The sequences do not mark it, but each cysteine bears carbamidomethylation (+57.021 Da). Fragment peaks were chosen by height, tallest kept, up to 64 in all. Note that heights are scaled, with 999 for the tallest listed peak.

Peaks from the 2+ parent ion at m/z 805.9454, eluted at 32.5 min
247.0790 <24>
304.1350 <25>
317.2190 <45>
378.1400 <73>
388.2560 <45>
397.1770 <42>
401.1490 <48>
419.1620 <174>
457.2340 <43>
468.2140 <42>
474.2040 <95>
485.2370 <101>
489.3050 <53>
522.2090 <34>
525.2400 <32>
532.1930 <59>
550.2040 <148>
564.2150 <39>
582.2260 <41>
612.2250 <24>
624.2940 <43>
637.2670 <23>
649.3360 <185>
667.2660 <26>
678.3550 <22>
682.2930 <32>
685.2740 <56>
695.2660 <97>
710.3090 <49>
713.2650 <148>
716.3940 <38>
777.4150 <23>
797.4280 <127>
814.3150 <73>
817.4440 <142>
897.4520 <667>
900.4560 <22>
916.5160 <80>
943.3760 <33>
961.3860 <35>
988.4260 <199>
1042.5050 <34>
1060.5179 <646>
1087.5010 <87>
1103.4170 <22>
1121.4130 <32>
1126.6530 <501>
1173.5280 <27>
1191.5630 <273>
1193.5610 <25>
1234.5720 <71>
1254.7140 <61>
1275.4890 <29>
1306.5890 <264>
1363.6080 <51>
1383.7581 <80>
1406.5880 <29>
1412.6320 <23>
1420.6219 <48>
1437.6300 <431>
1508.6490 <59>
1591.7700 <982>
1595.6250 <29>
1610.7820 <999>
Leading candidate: QVEGAPLVTVEDVVR
Match probability: 90%
Modified residues: none
Chemical formula: C70H119N19O24
Intensity explained: 16%
Ion assignments: b4-17 (397.1770) | b5-17 (468.2140) | b5 (485.2370) | b7-17 (678.3550) | y6 (716.3940) | b8-17 (777.4150) | precursor-17(2+) (797.4280) | y7 (817.4440) | y8 (916.5160) | y10 (1126.6530) | y12 (1254.7140) | y13 (1383.7581)
Probably co-isolated: TAMDMYTFCTALGK/2 at m/z 805.36, with b3 (304.1350) | y3 (317.2190) | y4 (388.2560) | b4 (419.1620) | y5 (489.3050) | b5 (550.2040) | y6 (649.3360) | b6 (713.2650) | b7 (814.3150) | y8 (897.4520) | b8 (961.3860) | y9 (1060.5179) | b9 (1121.4130) | y10 (1191.5630) | y11 (1306.5890) | b12 (1406.5880) | y12 (1437.6300)

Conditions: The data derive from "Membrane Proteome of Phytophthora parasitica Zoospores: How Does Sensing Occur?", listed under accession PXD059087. Sampled organism(s): Phytophthora nicotianae. Experimental condition: material: zoospore flagella membrane fraction; time: zoospore stage; medium: V8 liquid medium, then 2% water agar for 7 days, zoospores released in water; extract: membrane-enriched (Mem-PER), SDS-PAGE gel band in-gel tryptic digest. Enzyme used for proteolysis: trypsin. MS used: timsTOF Pro.